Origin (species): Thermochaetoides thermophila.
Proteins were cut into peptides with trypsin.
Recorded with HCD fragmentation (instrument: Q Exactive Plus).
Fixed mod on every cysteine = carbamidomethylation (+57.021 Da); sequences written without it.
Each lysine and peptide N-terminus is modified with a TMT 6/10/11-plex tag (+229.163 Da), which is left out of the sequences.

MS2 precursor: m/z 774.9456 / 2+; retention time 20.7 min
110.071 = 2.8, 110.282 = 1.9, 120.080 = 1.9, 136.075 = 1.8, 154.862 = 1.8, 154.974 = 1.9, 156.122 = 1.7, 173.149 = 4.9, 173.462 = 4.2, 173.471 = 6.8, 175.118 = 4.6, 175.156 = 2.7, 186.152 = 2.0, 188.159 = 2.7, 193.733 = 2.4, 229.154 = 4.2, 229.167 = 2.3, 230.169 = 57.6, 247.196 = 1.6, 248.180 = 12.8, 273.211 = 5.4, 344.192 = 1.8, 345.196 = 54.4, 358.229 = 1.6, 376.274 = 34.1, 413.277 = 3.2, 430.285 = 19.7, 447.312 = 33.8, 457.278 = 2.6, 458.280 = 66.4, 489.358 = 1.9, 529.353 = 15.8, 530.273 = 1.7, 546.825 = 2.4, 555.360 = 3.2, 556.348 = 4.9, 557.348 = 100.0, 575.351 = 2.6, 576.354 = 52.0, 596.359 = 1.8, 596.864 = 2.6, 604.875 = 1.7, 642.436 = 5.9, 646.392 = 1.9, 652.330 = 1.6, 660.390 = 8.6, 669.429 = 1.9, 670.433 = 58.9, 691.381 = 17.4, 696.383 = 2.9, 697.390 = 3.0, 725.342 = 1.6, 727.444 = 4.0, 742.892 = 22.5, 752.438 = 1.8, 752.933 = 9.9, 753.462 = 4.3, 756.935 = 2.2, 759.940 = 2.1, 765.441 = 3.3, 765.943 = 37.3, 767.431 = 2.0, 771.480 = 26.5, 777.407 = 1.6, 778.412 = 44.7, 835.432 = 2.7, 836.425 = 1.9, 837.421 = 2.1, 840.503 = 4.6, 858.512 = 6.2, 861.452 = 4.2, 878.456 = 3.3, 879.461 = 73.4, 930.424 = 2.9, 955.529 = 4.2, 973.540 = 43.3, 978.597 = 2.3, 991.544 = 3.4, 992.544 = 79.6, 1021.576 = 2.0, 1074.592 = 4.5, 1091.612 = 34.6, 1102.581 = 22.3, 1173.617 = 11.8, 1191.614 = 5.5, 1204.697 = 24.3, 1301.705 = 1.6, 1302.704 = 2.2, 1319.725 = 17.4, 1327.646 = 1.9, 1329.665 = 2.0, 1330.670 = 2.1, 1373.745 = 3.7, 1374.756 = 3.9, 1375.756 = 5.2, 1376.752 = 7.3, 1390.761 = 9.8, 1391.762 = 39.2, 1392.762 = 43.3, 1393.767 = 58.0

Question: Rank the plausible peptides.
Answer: DLVLTSDEAK
Match confidence: 0.99
Other contenders: n/a

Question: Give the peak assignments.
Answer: 230.169 whole tag; 345.196 b1; 376.274 y1; 430.285 a2; 447.312 y2; 458.280 b2; 529.353 a3; 557.348 b3; 576.354 y3; 642.436 a4; 670.433 b4; 691.381 y4; 753.462 b5-H2O; 765.943 precursor-H2O^2; 771.480 b5; 778.412 y5; 840.503 b6-H2O; 858.512 b6; 861.452 y6-H2O; 879.461 y6; 955.529 b7-H2O; 973.540 b7; 992.544 y7; 1074.592 y8-NH3; 1091.612 y8; 1102.581 b8; 1173.617 b9; 1204.697 y9

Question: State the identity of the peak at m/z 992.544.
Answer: The signal at m/z 992.544 is annotated y7: the last 7 residues (LTSDEAK), charge 1+.

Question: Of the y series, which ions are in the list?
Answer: y1, y2, y3, y4, y5, y6, y7, y8 and y9.

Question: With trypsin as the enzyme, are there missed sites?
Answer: None were missed.

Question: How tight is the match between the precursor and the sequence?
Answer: Theoretical m/z 774.9479; mass error -3.0 ppm.